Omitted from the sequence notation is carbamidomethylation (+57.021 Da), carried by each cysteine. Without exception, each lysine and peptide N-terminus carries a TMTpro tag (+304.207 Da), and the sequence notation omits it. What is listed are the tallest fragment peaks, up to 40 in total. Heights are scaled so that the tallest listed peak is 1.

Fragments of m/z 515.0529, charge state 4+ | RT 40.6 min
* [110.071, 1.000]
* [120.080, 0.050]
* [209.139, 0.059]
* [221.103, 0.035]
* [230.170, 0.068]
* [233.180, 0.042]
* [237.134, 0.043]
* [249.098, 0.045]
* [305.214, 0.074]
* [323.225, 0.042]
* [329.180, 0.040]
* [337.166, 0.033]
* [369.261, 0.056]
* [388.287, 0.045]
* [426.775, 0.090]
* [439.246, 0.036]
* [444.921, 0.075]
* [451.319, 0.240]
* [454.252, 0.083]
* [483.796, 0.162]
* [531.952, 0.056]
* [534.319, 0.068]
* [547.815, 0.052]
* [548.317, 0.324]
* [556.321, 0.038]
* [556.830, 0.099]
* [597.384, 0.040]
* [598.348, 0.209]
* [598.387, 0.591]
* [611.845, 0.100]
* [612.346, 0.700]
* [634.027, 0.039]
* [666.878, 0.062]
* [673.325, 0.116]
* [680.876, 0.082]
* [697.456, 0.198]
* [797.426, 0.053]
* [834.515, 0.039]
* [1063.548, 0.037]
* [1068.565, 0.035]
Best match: KDNEQHVFK, probability 99%
Modifications: only the fixed ones; Monoisotopic mass: 2056.1887 Da; Mass error: -3.0 ppm; Matched intensity: 72%; Cleavages seen: 8 of 8; Precursor neutral mass: 2056.182 Da; Order taken from the database: none
Fragment assignments: y1+ 451.319, y2+ 598.387, y3+ 697.456, y4+ 834.515, b1++ 369.261, b2++ 426.775, b3++ 483.796, b4++ 548.317, b5++ 612.346, b6++ 680.876, b6+++ 454.252, internal HV-CO 209.139, internal HV 237.134, imm H 110.071, imm F 120.080, cleaved tag 305.214

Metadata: Organism of origin: Homo sapiens. The peptides come from proteins digested with trypsin. Mass spectrometer Orbitrap Exploris 480, fragmentation HCD.